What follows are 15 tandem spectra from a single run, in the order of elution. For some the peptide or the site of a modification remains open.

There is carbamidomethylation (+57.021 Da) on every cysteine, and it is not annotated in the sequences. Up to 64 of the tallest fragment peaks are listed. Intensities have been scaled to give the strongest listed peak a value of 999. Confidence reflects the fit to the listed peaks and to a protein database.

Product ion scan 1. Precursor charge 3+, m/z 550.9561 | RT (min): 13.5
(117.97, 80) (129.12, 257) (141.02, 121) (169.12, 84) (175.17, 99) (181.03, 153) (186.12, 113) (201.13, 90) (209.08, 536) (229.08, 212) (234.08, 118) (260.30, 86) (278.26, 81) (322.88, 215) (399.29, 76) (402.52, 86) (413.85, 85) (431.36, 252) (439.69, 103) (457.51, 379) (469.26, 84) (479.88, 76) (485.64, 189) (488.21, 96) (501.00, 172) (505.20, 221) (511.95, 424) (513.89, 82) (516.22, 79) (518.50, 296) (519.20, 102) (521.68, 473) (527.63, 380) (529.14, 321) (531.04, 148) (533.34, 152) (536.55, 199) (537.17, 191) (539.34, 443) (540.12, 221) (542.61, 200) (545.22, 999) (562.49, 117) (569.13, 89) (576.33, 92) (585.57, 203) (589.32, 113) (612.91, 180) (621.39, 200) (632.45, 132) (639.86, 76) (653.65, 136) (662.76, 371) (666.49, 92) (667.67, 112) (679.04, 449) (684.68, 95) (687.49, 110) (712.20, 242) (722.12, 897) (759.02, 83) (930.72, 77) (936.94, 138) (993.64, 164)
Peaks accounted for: y1+ +R 175.17, y4+ +GAK 431.36, y10++ 529.14, y11++ +L 585.57, y14++ +SDA 722.12, y15+++ +H 527.63, b2+ +AH 209.08, b10-H2O++ 488.21, a2+ 181.03, p-H2O+++ 545.22
Candidates, best first:
#1 AHSDALGPDEVKGAKR, probability 90%
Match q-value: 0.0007

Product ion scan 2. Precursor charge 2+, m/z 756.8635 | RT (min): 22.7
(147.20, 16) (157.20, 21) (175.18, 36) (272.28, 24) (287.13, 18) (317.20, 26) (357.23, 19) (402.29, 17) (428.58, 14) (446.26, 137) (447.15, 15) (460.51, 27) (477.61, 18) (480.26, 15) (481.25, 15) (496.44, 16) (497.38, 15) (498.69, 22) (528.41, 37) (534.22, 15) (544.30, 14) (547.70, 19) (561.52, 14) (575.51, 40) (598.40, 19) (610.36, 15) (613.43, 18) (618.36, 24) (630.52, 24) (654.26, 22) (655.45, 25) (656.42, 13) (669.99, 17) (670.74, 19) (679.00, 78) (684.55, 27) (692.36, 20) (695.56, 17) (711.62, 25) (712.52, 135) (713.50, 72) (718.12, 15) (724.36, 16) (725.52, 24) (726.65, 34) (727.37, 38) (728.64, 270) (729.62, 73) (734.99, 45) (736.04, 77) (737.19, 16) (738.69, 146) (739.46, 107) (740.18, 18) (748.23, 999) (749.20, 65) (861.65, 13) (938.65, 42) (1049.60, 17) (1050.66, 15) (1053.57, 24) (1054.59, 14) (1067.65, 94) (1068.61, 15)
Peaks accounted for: y1+ +R 175.18, y3+ +AA 317.20, y4+ +E 446.26, y8+ 938.65, y9+ +D 1053.57, b3+ +FRR 460.51, b4+ +D 575.51, b8+ 1067.65, y1-H2O+ 157.20, p-H2O++ 748.23, y4+ isotope 447.15, y9+ isotope 1054.59, b8+ isotope 1068.61
Candidates, best first:
#1 FRRDETFDEAAR, probability 99%
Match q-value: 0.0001

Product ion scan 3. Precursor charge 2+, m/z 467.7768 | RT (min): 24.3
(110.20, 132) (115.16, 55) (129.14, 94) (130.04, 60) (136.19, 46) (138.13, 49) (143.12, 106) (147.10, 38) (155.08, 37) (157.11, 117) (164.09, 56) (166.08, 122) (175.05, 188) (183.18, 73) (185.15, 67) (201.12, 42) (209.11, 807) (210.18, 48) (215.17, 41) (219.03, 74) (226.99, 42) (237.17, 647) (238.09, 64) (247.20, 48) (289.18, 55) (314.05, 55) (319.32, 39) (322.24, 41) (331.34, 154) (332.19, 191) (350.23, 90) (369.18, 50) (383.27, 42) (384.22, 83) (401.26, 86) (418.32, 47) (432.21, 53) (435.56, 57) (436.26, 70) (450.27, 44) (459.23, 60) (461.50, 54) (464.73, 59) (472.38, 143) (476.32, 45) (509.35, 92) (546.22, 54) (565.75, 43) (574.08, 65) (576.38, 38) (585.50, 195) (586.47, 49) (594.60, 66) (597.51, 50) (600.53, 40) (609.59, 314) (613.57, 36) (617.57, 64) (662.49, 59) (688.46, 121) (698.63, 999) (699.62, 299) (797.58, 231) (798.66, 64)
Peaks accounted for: y1+ +R 175.05, y3+ +PE 401.26, y4+ +A 472.38, y5+ +L 585.50, y6+ +L 698.63, y7+ +V 797.58, b2+ +HV 237.17, b3+ +L 350.23, y1-H2O+ 157.11, y3-H2O+ 383.27, y3-NH3+ 384.22, b2-H2O+ 219.03, b3-H2O+ 332.19, b6-H2O+ 613.57, a2+ 209.11, a3+ 322.24, y5+ isotope 586.47, y6+ isotope 699.62, y7+ isotope 798.66
Candidates, best first:
#1 HVLLAPER, probability 99%
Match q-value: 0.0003

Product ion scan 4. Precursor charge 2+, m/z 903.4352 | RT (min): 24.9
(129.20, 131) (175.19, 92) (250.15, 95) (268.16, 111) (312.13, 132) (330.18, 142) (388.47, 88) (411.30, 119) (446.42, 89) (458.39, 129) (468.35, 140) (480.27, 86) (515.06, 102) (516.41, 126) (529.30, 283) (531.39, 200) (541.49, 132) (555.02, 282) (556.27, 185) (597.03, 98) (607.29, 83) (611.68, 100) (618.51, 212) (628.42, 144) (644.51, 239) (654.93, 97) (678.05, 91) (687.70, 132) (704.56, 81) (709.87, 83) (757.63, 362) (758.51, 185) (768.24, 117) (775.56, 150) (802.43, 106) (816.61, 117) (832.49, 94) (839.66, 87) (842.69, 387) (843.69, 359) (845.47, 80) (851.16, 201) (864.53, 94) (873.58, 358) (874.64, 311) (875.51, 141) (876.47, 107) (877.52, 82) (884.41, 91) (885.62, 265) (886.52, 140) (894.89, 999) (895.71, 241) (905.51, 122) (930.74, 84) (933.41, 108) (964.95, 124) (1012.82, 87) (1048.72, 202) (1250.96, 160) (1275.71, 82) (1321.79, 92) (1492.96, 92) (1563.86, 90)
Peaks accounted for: y1+ +R 175.19, y5+ 531.39, y6+ +S 618.51, y8+ +TL 832.49, y10+ +SE 1048.72, y13+ +ASD 1321.79, y15+ +NG 1492.96, y16+ +A 1563.86, y17++ +N 839.66, b8+ 758.51, b9+ +S 845.47, b13+ 1275.71, b17++ 816.61, b4-NH3+ 411.30, b5-NH3+ 468.35, p-H2O++ 894.89
Candidates, best first:
#1 KNANGASDSETLSGAVER, probability 99%
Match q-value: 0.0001

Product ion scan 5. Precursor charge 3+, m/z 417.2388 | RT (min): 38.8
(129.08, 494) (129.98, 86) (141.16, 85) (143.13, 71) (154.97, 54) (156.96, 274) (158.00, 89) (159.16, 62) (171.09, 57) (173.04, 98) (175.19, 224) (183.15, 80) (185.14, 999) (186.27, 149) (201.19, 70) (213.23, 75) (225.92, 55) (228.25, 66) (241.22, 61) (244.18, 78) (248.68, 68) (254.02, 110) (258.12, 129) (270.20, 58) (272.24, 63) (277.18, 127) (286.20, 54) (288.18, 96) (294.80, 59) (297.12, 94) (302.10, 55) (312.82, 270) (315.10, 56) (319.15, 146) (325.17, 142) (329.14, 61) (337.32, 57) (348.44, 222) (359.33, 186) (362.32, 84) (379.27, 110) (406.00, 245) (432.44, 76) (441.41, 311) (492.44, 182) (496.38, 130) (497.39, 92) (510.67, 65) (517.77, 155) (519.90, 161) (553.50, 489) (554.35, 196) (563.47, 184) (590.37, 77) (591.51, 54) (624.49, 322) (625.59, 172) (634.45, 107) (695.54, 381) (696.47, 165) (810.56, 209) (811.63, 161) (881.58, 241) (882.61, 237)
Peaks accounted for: y1+ +R 175.19, y2+ +I 288.18, y3+ +A 359.33, y4+ +H 496.38, y4++ 248.68, y5+ +G 553.50, y6+ +A 624.49, y6++ 312.82, y7+ +A 695.54, y7++ 348.44, y8+ +D 810.56, y8++ 406.00, y9+ +A 881.58, y9++ 441.41, b2+ +VI 213.23, b3+ +G 270.20, y9-H2O++ 432.44, a2+ or b4++ 185.14, y5+ isotope 554.35, y6+ isotope 625.59, y7+ isotope 696.47
Candidates, best first:
#1 VIGVADAAGHAIR, probability 99%
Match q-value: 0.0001

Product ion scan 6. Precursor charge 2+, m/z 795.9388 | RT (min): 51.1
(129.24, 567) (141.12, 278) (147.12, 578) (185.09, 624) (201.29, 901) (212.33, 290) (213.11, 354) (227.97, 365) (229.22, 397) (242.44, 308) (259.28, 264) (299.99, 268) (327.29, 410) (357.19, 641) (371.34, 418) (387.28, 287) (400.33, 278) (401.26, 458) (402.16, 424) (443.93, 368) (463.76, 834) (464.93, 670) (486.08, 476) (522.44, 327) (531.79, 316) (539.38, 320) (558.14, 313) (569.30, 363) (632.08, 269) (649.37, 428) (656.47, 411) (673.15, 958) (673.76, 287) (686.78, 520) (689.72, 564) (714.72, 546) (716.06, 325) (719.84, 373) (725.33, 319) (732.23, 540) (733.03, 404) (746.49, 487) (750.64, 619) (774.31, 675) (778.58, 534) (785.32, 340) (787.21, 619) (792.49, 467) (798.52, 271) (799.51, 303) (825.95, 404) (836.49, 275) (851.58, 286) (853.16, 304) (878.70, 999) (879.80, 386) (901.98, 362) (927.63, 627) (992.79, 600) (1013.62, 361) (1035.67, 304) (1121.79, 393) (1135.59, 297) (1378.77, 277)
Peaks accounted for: y5+ 649.37, y6+ +T 750.64, y7+ +K 878.70, y10+ +TGV 1135.59, y12+ +NE 1378.77, y13++ +L 746.49, b3+ +VLN 327.29, b5-H2O+ 539.38, p-H2O++ 787.21, y7+ isotope 879.80
Candidates, best first:
#1 VLNETGVKTPMFVR, probability 99%
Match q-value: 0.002

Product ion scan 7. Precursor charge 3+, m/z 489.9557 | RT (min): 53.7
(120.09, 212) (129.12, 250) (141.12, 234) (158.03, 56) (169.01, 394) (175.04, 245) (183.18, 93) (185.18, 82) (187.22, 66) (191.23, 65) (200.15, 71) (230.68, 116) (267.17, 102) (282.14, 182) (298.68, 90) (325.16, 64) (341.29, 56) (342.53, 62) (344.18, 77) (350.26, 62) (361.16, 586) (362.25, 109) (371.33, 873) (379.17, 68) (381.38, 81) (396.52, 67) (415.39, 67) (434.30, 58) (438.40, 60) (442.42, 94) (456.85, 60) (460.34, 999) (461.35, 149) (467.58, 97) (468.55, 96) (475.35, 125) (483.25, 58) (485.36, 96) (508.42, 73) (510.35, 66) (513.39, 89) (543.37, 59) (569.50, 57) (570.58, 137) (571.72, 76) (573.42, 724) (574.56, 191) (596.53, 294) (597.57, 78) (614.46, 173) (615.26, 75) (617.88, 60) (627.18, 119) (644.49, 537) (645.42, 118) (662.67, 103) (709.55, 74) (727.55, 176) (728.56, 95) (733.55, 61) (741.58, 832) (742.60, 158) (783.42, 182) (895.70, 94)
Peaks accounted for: y3+ +GER 361.16, y4+ +V 460.34, y4++ 230.68, y5+ +I 573.42, y6+ +A 644.49, y7+ +P 741.58, y7++ 371.33, y11++ 570.58, b2+ +AK 200.15, b4+ +EI 442.42, b5+ +A 513.39, b6+ +T 614.46, b7+ +L 727.55, b9+ +PA 895.70, b2-NH3+ 183.18, b7-H2O+ 709.55, a5+ 485.36, y3+ isotope 362.25, y4+ isotope 461.35, y5+ isotope 574.56, b6+ isotope 615.26, y6+ isotope 645.42, b7+ isotope 728.56, y7+ isotope 742.60
Candidates, best first:
#1 AKEIATLPAIVGER, probability 99%
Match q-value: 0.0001

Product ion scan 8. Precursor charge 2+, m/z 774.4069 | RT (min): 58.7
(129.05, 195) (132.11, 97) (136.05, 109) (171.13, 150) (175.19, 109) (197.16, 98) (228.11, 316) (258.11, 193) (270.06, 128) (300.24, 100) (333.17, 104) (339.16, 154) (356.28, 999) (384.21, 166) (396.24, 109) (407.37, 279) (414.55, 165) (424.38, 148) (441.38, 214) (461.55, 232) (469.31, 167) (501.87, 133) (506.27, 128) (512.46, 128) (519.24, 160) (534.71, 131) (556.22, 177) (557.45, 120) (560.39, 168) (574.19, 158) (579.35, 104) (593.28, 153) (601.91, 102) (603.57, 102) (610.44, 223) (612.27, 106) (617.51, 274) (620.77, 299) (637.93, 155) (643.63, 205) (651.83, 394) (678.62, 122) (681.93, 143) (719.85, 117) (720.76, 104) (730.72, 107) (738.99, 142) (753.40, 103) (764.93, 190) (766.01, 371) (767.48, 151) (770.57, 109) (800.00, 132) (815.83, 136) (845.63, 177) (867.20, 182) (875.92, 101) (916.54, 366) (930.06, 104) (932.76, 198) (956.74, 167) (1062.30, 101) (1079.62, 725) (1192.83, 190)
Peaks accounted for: y3+ +GEK 333.17, y4+ +Q 461.55, y5+ +V 560.39, y6+ +G 617.51, y8+ +DL 845.63, y9+ +A 916.54, y10+ +Y 1079.62, y11+ +I 1192.83, b2+ +LN 228.11, b3+ +Q 356.28, b4+ +I 469.31, y12-H2O++ 651.83, b3-NH3+ 339.16, a4+ 441.38, imm Y 136.05
Candidates, best first:
#1 LNQIYADLGVQGEK, probability 99%
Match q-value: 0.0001

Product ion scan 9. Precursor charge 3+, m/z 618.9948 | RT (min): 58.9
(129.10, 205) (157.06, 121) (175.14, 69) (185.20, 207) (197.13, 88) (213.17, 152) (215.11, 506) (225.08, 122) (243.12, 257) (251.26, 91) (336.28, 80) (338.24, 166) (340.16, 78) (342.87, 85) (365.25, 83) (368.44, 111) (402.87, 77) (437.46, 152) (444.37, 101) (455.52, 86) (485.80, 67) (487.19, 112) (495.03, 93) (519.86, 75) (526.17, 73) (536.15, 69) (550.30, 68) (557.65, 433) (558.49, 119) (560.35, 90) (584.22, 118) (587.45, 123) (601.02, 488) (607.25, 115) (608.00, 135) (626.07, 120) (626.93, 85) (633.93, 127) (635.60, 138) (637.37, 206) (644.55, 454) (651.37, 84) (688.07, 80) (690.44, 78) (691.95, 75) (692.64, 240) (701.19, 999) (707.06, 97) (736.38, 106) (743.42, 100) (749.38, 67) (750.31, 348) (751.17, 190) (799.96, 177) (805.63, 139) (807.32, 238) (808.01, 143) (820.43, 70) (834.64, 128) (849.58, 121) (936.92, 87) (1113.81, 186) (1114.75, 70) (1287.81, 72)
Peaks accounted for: y1+ +R 175.14, y5+ 637.37, y6+ +L 750.31, y7++ +H 444.37, y9++ +PE 557.65, y10++ +S 601.02, y11+ +S 1287.81, y11++ 644.55, y12++ +I 701.19, y14++ +LV 807.32, b2+ +EI 243.12, y1-H2O+ 157.06, y12-H2O++ 691.95, b2-H2O+ 225.08, b3-H2O+ 338.24, b5-H2O+ 550.30, a2+ 215.11, y6+ isotope 751.17
Candidates, best first:
#1 EILVISSPEHLGNYQR, probability 99%
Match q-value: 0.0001

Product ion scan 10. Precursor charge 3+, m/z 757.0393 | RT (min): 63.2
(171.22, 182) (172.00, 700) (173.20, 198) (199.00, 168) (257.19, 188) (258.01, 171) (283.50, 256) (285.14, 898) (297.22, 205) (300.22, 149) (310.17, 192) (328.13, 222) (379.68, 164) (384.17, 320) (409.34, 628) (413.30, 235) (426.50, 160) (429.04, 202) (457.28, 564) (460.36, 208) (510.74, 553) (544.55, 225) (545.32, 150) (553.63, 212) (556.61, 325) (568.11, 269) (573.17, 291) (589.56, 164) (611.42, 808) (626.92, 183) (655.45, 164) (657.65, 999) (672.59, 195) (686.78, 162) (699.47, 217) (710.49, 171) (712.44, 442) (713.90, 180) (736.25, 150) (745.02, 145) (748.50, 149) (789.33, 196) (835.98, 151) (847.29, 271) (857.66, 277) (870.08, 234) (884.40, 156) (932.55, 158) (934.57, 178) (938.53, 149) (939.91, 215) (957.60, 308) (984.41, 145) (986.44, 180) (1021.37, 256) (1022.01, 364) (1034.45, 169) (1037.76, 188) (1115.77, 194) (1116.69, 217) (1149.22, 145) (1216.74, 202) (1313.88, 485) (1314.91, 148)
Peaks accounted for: y3+ +PHR 409.34, y5+ +TT 611.42, y7+ +VF 857.66, y8+ +E 986.44, y9+ +E 1115.77, y10+ +T 1216.74, y11+ +P 1313.88, y11++ 657.65, y12++ +I 713.90, b2+ +NG 172.00, b3+ +I 285.14, b4+ +V 384.17, b5+ +C 544.55, b7-NH3+ 712.44, b9-H2O+ 938.53, a3+ 257.19, y11+ isotope 1314.91
Candidates, best first:
#1 NGIVCNANIPTEEVFTTPHR, probability 99%
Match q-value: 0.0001

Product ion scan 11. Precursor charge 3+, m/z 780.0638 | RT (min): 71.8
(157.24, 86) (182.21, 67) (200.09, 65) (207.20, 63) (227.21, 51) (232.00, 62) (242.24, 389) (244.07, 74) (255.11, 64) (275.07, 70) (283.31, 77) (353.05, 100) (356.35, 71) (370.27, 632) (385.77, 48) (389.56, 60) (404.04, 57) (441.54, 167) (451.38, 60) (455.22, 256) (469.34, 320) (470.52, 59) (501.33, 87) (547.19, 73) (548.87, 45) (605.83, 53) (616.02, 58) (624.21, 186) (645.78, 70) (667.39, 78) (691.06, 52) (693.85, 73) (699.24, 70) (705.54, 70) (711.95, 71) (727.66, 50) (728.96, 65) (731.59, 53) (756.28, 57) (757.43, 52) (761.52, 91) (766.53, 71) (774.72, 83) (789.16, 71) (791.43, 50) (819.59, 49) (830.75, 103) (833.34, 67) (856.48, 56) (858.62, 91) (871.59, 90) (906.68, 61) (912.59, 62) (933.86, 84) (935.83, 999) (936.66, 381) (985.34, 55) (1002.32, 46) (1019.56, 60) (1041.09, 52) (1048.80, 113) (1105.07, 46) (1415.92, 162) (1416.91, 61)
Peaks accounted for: y9+ 1019.56, y13+ 1415.92, y17++ 858.62, y19++ +PG 935.83, y19+++ 624.21, y20++ +V 985.34, y21++ +Q 1048.80, b2+ +LQ 242.24, b3+ +Q 370.27, b4+ +V 469.34, b16++ 774.72, y4-NH3+ 501.33, b3-NH3+ 353.05, b4-H2O+ 451.38, b4+ isotope 470.52, y13+ isotope 1416.91
Candidates, best first:
#1 LQQVPGGAGDPDALLDAMAQDKK, probability 90%
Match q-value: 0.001

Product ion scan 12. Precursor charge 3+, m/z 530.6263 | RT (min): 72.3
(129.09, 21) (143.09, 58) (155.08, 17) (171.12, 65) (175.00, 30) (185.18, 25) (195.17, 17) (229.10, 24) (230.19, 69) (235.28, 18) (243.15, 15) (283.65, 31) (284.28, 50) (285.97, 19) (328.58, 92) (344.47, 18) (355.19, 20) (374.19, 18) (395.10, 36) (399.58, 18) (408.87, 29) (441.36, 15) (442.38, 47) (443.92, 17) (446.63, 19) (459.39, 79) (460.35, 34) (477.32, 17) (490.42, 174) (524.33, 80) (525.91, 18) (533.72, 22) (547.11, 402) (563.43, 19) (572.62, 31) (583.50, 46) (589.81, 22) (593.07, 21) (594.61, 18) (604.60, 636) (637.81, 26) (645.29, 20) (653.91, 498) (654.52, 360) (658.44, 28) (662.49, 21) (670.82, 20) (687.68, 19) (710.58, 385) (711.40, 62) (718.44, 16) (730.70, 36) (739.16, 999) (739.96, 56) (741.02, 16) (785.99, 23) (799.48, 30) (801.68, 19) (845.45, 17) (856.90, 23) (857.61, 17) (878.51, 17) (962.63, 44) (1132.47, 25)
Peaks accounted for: y1+ +R 175.00, y3+ +RQ 459.39, y3++ 230.19, y6++ +ELD 408.87, y7++ +Y 490.42, y8++ +I 547.11, y9++ +D 604.60, y10++ +V 653.91, y11++ +I 710.58, y12++ +G 739.16, b2+ +LG 171.12, b3+ +I 284.28, y3-NH3+ 442.38, y6-NH3+ 799.48, y3+ isotope 460.35
Candidates, best first:
#1 LGIVDIYELDRQR, probability 99%
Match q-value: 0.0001

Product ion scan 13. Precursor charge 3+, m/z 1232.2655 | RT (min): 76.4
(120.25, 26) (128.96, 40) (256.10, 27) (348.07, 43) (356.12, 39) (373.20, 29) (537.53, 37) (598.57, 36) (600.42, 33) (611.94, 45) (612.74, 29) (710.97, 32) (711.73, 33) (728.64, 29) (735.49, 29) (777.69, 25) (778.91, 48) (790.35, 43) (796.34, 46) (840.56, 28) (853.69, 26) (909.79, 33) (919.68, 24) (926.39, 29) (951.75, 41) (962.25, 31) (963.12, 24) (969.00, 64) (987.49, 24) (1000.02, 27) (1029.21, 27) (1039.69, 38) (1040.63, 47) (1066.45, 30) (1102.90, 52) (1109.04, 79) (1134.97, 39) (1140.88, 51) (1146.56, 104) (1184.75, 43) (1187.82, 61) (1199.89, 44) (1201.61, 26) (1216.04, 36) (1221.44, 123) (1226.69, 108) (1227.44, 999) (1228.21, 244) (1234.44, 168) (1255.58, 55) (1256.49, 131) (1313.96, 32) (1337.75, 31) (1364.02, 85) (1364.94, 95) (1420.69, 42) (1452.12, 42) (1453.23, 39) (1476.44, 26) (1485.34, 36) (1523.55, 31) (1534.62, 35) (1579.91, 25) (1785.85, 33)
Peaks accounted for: y9+ 1066.45, y11+ +DR 1337.75, y16++ 926.39, y18++ +IL 1039.69, b29++ 1579.91, b3-NH3+ 356.12, imm F 120.25
Candidates, best first:
#1 QMLQKVEITDGGDSDILTGDQIDRTELADFNEK, probability 90%
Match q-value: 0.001

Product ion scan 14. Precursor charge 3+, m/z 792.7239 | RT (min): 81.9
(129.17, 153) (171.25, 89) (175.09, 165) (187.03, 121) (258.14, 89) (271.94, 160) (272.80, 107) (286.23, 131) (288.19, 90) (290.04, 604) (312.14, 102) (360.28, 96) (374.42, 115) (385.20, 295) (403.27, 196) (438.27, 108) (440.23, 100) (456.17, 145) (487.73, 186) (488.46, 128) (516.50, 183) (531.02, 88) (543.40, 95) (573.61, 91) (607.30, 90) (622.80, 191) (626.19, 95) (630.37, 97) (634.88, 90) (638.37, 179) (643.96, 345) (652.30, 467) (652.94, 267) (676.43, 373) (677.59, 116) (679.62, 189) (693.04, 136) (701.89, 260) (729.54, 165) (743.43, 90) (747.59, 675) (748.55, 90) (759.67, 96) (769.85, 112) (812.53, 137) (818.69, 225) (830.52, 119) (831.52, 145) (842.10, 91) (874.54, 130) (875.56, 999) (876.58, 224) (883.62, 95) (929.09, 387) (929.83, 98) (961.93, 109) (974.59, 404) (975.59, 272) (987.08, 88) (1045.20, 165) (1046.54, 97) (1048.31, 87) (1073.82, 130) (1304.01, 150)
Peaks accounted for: y1+ +R 175.09, y4+ +LID 516.50, y5+ +C 676.43, y6+ +A 747.59, y6++ 374.42, y7+ +A 818.69, y8+ +G 875.56, y8++ 438.27, y9+ +V 974.59, y10+ +V 1073.82, y12++ +GE 630.37, b9+ 1046.54, b12++ +AGE 652.30, b13++ +V 701.89, y6-H2O+ 729.54, b5-H2O+ 543.40, b13-H2O++ 693.04, b17-H2O++ 842.10, y2+ or b2+ 290.04, b3-H2O+ or y3-H2O+ 385.20, y3+ or b3+ 403.27, y5+ isotope 677.59, y6+ isotope 748.55, y8+ isotope 876.58, y9+ isotope 975.59
Candidates, best first:
#1 ECLASLKDEAGEVVGAACLIDR, probability 75%
#2 ECLASLKDEAGEVVGAACLDIR, probability 20%

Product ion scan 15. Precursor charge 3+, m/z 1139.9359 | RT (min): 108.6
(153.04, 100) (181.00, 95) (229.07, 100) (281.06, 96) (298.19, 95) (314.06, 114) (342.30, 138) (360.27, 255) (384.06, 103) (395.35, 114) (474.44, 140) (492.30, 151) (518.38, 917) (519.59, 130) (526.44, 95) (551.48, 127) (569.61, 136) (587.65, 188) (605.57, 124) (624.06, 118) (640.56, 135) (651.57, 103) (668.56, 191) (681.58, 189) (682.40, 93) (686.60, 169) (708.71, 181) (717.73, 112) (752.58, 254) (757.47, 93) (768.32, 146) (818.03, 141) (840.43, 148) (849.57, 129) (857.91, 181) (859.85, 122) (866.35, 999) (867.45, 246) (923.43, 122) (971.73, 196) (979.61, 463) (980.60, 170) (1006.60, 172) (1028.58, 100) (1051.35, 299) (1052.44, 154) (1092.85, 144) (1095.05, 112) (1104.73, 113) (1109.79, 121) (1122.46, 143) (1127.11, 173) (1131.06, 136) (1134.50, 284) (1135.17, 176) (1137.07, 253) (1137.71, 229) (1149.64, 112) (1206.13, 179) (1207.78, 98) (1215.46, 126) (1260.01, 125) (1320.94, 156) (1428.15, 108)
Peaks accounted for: y3+ +NAR 360.27, y5+ +GT 518.38, y6+ +Y 681.58, y7+ +A 752.58, y9+ +IN 979.61, y11+ +GI 1149.64, y13+ +NG 1320.94, y14++ +I 717.73, y18++ 923.43, y24++ 1215.46, b5+ 492.30, b6+ +L 605.57, b23++ 1135.17, y3-H2O+ 342.30, y8-NH3+ 849.57, b8-H2O+ 757.47, y17++ or y8+ 866.35, y10+ or y22-NH3++ 1092.85, y6+ isotope 682.40, y9+ isotope 980.60
Candidates, best first:
#1 TTTTSLVATLLDAGNLDPTVINGGIINAYGTNAR, probability 90%
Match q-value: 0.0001

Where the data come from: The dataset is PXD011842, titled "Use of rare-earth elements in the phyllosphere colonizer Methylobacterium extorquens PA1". This one is from Methylorubrum extorquens PA1. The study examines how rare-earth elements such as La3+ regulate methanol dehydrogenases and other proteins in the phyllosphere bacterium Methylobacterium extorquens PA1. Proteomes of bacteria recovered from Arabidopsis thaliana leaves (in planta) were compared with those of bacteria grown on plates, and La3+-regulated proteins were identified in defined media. Recorded for this sample: strain: PA1; material: bacterial cells. Cleavage enzyme: trypsin. Instrument: Orbitrap Fusion, HCD. Fragment tolerance: 0.5 m/z.